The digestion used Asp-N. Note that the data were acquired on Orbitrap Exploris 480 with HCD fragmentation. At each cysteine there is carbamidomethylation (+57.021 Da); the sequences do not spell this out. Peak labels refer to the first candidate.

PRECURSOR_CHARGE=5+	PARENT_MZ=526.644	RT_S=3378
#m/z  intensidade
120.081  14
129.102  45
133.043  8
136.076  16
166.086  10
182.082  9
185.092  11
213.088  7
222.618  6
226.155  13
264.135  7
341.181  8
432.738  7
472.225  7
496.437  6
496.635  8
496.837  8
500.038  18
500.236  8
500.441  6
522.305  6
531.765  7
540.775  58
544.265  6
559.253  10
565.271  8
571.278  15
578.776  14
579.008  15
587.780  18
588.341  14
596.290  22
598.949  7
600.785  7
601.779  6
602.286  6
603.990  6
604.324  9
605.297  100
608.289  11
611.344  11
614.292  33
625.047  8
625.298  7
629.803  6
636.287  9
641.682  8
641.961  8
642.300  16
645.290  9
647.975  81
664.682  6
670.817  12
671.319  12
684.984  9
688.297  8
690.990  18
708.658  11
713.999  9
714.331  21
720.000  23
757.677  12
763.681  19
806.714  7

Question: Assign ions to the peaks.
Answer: 120.081 Imm-F | 166.086 y1 | 185.092 a2 | 213.088 b2 | 226.155 int. PK | 341.181 b3 | 432.738 y7 2+ | 472.225 b4 | 522.305 y4 | 531.765 y9-H2O 2+ | 540.775 y9 2+ | 559.253 b5 | 571.278 y14 3+ | 596.290 y10-H2O 2+ | 601.779 b10 2+ | 602.286 b10 2+ M+1 | 605.297 y10 2+ | 614.292 y15 3+ | 636.287 b11-H2O 2+ | 645.290 b11 2+ | 647.975 y16 3+ | 670.817 y11 2+ | 671.319 y11 2+ M+1 | 688.297 b6 | 690.990 y17 3+ | 714.331 y12 2+ | 720.000 y18 3+ | 763.681 y19 3+

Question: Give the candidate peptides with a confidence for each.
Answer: DPKMSETERQSMESERADRSLF
P(correct): 99%
Lower-ranked matches: none found